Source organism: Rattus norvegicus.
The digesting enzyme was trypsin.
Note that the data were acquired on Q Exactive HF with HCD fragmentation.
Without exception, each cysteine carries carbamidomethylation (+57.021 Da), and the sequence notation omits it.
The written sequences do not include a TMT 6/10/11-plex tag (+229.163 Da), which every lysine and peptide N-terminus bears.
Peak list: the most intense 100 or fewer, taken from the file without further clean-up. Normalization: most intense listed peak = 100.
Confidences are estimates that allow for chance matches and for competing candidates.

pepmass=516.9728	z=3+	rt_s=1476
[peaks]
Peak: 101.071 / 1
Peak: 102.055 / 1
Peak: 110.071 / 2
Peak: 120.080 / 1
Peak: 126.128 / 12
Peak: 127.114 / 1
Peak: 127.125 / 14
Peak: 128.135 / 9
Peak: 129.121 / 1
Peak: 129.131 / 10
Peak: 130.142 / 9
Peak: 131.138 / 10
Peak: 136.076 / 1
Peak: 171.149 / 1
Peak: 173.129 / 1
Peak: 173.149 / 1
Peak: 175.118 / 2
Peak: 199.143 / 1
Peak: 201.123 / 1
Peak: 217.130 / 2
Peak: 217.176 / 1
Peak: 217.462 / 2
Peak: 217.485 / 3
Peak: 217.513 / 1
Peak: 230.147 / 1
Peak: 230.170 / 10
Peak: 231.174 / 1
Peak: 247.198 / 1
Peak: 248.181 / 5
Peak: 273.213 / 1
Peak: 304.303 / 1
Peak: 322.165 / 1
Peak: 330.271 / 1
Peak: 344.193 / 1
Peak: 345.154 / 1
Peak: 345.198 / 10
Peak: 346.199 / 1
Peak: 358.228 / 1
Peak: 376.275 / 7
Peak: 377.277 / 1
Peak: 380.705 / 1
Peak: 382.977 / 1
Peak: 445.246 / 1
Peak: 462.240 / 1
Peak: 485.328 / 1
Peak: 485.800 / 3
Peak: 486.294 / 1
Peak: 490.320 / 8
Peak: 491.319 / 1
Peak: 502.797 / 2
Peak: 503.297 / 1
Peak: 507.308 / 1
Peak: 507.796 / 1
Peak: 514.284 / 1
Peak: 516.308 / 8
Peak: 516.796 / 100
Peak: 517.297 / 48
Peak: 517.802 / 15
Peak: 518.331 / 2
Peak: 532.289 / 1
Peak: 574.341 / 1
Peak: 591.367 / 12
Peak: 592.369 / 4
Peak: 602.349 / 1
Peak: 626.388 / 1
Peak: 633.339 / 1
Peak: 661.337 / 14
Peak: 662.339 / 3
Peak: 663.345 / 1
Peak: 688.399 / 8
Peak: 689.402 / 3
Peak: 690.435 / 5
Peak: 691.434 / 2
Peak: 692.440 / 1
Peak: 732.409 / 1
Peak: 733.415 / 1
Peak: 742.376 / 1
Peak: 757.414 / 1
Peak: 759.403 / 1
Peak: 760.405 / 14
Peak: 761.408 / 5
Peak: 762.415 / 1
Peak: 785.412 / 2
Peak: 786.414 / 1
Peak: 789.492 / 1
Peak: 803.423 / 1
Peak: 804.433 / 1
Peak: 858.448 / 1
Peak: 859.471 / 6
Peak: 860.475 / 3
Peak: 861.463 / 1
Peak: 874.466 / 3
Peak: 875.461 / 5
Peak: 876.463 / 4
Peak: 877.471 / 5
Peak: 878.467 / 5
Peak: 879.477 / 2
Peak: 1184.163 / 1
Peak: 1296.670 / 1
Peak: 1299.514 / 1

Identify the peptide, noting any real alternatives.
TGGSEVVVTNK
Posterior probability: 99%

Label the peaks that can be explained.
b6 760.405
b5 661.337
reporter ion 127.125
y3 591.367
reporter ion 126.128
reporter ion 131.138
whole tag 230.170
reporter ion 129.131
reporter ion 128.135
reporter ion 130.142
y2 490.320
y1 376.275
b7 859.471
y4 690.435
b6 13C 761.408
y3 13C 592.369
b5 13C 662.339
b7 13C 860.475
y4 13C 691.434
a6 732.409
y2 13C 491.319
y3-NH3 574.341
int. VV-CO 171.149
int. VT 201.123
a5 633.339
y1 13C 377.277
b6 13C2 762.415
whole tag 13C 231.174
b4 532.289
E immonium 102.055
b5 13C2 663.345
int. VV 199.143
a6 13C 733.415
y4 13C2 692.440
b4-H2O 514.284
int. VT-CO 173.129